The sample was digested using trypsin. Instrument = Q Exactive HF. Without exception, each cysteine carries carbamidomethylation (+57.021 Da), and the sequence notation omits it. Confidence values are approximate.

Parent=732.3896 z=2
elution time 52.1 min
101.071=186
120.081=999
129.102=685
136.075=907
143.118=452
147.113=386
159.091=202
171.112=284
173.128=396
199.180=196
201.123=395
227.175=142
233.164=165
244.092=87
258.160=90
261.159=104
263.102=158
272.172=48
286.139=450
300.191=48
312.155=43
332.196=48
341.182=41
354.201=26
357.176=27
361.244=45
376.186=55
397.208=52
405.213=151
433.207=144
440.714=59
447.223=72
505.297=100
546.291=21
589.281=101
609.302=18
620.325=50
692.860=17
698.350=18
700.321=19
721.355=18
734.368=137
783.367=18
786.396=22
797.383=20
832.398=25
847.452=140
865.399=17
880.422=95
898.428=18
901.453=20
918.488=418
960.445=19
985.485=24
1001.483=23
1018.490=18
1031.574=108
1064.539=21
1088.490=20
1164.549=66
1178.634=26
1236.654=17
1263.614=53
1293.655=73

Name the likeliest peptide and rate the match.
AVDFIALNDGSTIK
ID confidence: 99%
Could also be: none

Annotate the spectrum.
120.081 = immonium F | 129.102 = y1-H2O | 143.118 = a2 | 147.113 = y1 | 171.112 = b2 | 233.164 = internal FI-CO | 261.159 = internal FI | 263.102 = internal DF | 286.139 = b3 | 332.196 = internal FIA | 361.244 = y3 | 376.186 = internal DFI | 405.213 = a4 | 433.207 = b4 | 447.223 = internal DFIA | 505.297 = y5 | 546.291 = b5 | 620.325 = y6 | 734.368 = y7 | 847.452 = y8 | 901.453 = y9-NH3 | 918.488 = y9 | 1031.574 = y10 | 1178.634 = y11 | 1293.655 = y12

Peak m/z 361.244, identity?
The peak at m/z 361.244 comes from y3, that is, the last 3 residues (TIK), charge 1+.

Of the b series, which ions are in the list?
b2, b3, b4 and b5.